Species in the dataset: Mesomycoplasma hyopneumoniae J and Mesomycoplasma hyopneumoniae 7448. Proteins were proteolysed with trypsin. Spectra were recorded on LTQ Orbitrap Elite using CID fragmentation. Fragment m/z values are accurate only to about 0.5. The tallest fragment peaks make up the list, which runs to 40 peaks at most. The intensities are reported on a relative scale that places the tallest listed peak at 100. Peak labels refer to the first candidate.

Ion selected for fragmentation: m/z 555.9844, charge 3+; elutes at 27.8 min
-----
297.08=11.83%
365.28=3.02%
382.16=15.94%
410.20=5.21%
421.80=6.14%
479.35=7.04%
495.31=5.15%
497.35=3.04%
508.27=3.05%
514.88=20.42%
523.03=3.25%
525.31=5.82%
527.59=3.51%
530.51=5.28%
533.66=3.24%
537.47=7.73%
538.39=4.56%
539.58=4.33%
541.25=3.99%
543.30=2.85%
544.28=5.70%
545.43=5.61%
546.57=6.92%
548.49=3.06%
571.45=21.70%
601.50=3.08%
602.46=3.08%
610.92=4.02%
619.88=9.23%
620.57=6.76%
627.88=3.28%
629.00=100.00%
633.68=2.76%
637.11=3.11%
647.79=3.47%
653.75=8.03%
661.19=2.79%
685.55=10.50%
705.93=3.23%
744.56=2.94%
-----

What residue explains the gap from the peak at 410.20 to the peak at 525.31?
The spacing comes out at 115.11. That corresponds to aspartate (D), residue mass 115.03.

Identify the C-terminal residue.
K (lysine).

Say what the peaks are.
y(11)++ at 629.00; y(10)++ at 571.45; y(9)++ at 514.88; a(4) at 382.16; b(3) at 297.08; y(12)++ at 685.55; y(11)-H2O++ at 619.88; b(12)++ at 653.75; y(8)++ at 479.35; y(7)++ at 421.80; b(5) at 525.31; b(4) at 410.20; y(5) at 601.50

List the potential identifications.
[Gln->pyro-Glu]-QANIDLADLKIQGRK (confident, 99%)

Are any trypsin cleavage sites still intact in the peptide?
2, located after K10 and R14.

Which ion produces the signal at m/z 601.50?
The peak at m/z 601.50 is assigned to y(5), which represents the last 5 residues (IQGRK), charge 1+.

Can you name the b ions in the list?
b3, b4, b5 and b12.

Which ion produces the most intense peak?
Identity of m/z 629.00: y(11)++ - the last 11 residues (DLADLKIQGRK), charge 2+.